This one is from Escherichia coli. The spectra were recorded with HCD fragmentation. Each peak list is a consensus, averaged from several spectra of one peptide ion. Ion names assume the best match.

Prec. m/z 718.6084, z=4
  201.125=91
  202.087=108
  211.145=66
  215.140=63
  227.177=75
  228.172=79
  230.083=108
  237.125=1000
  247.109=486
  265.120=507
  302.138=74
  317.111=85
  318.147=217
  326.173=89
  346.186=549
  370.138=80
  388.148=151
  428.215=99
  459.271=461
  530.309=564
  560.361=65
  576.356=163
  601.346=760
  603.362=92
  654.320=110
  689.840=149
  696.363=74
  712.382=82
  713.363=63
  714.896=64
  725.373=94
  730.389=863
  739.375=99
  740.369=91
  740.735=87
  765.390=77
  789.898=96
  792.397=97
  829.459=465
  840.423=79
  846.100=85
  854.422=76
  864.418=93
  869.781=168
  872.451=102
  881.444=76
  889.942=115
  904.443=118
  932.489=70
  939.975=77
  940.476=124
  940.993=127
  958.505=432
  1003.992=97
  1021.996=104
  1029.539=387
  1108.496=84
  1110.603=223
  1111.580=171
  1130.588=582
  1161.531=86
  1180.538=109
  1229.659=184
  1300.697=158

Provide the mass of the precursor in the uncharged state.
The expression (m/z − 1.00728) × 4 evaluates to 2870.404 Da.

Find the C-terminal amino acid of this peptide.
Arginine (R)

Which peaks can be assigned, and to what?
* 346.186 = y3 +GNR
* 459.271 = y4 +L
* 530.309 = y5 +A
* 601.346 = y6 +A
* 730.389 = y7 +E
* 829.459 = y8 +V
* 958.505 = y9 +E
* 1029.539 = y10 +A
* 1130.588 = y11 +T
* 1229.659 = y12 +V
* 1300.697 = y13 +A
* 714.896 = y14^2+ +K
* 1110.603 = y21^2+
* 740.735 = y21^3+
* 846.100 = y25^3+
* 869.781 = y26^3+ +A
* 265.120 = b2 +YT
* 1021.996 = b20^2+
* 712.382 = y7-H2O
* 713.363 = y7-NH3
* 932.489 = y18-NH3^2+
* 247.109 = b2-H2O
* 318.147 = b3-H2O
* 237.125 = a2
* 201.125 = int. VT
* 202.087 = int. GSG
* 211.145 = int. PL
* 228.172 = int. VK
* 302.138 = int. TAE
* 317.111 = int. GSGD
* 326.173 = int. DPL

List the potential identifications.
YTAGSGDPLEHESVKAVTAEVEAALGNR (0.99)

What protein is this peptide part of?
Phosphoglucosamine mutase (glmM, P31120), residues 378 to 405.

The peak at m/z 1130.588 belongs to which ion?
The peak at m/z 1130.588 is assigned to y11, which represents the last 11 residues (TAEVEAALGNR), charge 1+.

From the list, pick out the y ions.
y3, y4, y5, y6, y7, y8, y9, y10, y11, y12, y13, y14, y21, y25 and y26.